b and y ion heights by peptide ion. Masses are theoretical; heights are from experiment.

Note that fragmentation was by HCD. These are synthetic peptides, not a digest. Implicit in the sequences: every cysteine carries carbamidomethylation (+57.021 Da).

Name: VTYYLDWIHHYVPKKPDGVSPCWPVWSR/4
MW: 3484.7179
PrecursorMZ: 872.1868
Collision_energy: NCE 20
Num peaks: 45
201.123 59 b2
262.151 6 y2
322.679 17 y5^2
364.187 9 b3
415.719 9 y6^2
527.250 10 b4
544.261 79 y8^2
547.299 5 y4
587.777 15 y9^2
640.334 7 b5
644.352 60 y5
664.825 6 b10^2
719.370 5 b17^3
746.356 12 b11^2
765.721 5 y19^3
771.400 10 b19^3
771.862 6 y13^2
795.891 19 b12^2
800.411 31 b20^3
811.408 11 y20^3
830.431 22 y6
832.762 6 b21^3
835.909 6 y14^2
844.417 8 b13^2
849.102 7 y21^3
886.105 14 b22^3
911.129 21 y22^3
948.132 27 b23^3
948.483 85 y16^2
949.471 62 y23^3
987.166 53 y24^3
990.461 14 y7
1041.520 41 y25^3
1079.549 9 y18^2
1087.514 29 y8
1095.875 100 y26^3
1129.557 31 y27^3
1148.078 8 y19^2
1156.597 12 b19^2
1174.546 11 y9
1191.583 15 b9
1200.113 30 b20^2
1330.636 6 y11
1421.694 7 b23^2
1590.774 5 b12

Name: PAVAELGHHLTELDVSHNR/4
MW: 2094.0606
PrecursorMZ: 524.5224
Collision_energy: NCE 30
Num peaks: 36
169.097 100 b2
175.119 16 y1
213.614 8 y3^2
257.130 20 y4^2
268.166 20 b3
289.162 13 y2
306.664 22 y5^2
339.203 8 b4
364.178 6 y6^2
419.219 5 b12^3
420.720 8 y7^2
426.221 30 y3
440.893 15 y11^3
456.738 11 b9^2
468.245 13 b5
485.241 6 y8^2
495.256 19 b14^3
505.587 6 y13^3
513.253 59 y4
535.765 9 y9^2
543.281 11 y14^3
592.307 14 y10^2
609.975 37 y16^3
612.321 16 y5
628.325 19 b12^2
642.998 50 y17^3
660.836 16 y11^2
666.677 28 y18^3
684.867 6 b13^2
727.348 20 y6
729.366 12 y12^2
742.381 35 b14^2
757.877 9 y13^2
814.419 13 y14^2
914.458 13 y16^2
969.475 6 y8

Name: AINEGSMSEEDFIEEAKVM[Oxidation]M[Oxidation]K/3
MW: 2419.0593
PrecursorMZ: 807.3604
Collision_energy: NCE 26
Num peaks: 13
147.113 11 y1
185.128 24 b2
299.171 27 b3
540.252 7 y4
686.828 9 y11^2
751.349 13 y12^2
815.871 12 y13^2
859.387 56 y14^2
924.907 40 y15^2
968.423 39 y16^2
996.934 100 y17^2
1061.455 37 y18^2
1118.476 74 y19^2

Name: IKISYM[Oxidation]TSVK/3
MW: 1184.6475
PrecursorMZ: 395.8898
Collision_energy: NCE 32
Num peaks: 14
147.113 100 y1
242.186 35 b2
246.181 37 y2
333.213 58 y3
355.270 11 b3
434.261 72 y4
442.302 5 b4
520.278 21 b9^2
536.789 15 y9^2
581.296 26 y5
605.366 13 b5
744.360 11 y6
831.392 47 y7
944.476 10 y8

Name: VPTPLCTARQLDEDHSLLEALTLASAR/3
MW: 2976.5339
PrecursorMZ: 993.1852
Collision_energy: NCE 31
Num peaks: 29
175.119 41 y1
197.128 42 b2
298.176 29 b3
333.188 6 y3
404.225 14 y4
517.309 17 y5
618.357 44 y6
676.853 5 b12^2
691.394 31 y13^2
731.441 37 y7
748.907 8 y14^2
798.888 29 b14^2
802.478 58 y8
813.428 23 y15^2
867.417 34 b15^2
910.933 59 b16^2
931.521 100 y9
967.475 35 b17^2
1024.017 16 b18^2
1044.605 94 y10
1088.539 18 b19^2
1124.057 17 b20^2
1157.689 49 y11
1235.621 9 y22^2
1244.721 54 y12
1340.690 24 y24^2
1352.699 27 b12
1381.780 20 y13
1391.214 14 y25^2

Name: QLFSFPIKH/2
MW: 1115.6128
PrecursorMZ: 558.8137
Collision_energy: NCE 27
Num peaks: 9
156.077 100 y1
242.150 13 b2
284.172 5 y2
494.309 25 y4
494.784 4 y8^2
641.377 10 y5
728.409 16 y6
875.477 31 y7
961.551 4 b8

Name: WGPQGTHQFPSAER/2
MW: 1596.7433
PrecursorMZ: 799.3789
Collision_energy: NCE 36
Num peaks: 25
175.119 36 y1
244.108 11 b2
304.162 7 y2
341.161 7 b3
375.199 3 y3
462.231 7 y4
469.219 3 b4
486.238 9 y8^2
526.241 2 b5
559.283 88 y5
565.273 9 y10^2
627.289 2 b6
677.829 41 y12^2
706.339 100 y13^2
706.352 100 y6
764.347 11 b7
834.410 52 y7
892.406 4 b8
971.469 52 y8
1039.474 6 b9
1072.517 17 y9
1129.538 46 y10
1257.597 10 y11
1354.650 3 y12
1411.671 3 y13

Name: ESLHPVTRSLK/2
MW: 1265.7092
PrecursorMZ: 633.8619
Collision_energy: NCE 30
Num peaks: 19
147.113 2 y1
217.082 2 b2
330.166 1 b3
347.229 1 y3
400.753 3 y7^2
467.225 24 b4
469.283 21 y8^2
503.330 1 y4
504.267 2 b9^2
525.825 3 y9^2
560.809 9 b10^2
564.278 1 b5
569.341 6 y10^2
604.378 3 y5
663.346 2 b6
703.446 3 y6
800.499 100 y7
937.558 6 y8
1120.611 2 b10

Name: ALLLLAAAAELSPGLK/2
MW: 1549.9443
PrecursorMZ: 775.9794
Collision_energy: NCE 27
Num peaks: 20
147.113 9 y1
185.128 20 b2
298.213 78 b3
411.297 70 b4
414.271 80 y4
501.303 61 y5
524.381 26 b5
595.418 31 b6
614.387 18 y6
666.455 26 b7
737.492 16 b8
743.430 32 y7
808.529 14 b9
814.467 74 y8
885.504 69 y9
937.572 12 b10
956.541 96 y10
1027.578 100 y11
1140.662 57 y12
1253.746 14 y13

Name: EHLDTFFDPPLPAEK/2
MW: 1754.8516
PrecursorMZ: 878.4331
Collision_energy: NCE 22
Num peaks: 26
147.113 3 y1
267.109 21 b2
276.155 2 y2
347.193 1 y3
380.193 14 b3
444.245 36 y4
495.220 7 b4
557.329 1 y5
596.267 7 b5
654.382 2 y6
743.336 9 b6
751.435 100 y7
805.380 1 b14^2
813.912 3 y14^2
866.462 10 y8
890.404 8 b7
1005.431 53 b8
1013.530 10 y9
1102.484 1 b9
1160.599 7 y10
1199.537 1 b10
1261.646 5 y11
1312.621 10 b11
1376.673 8 y12
1480.711 1 b13
1489.757 9 y13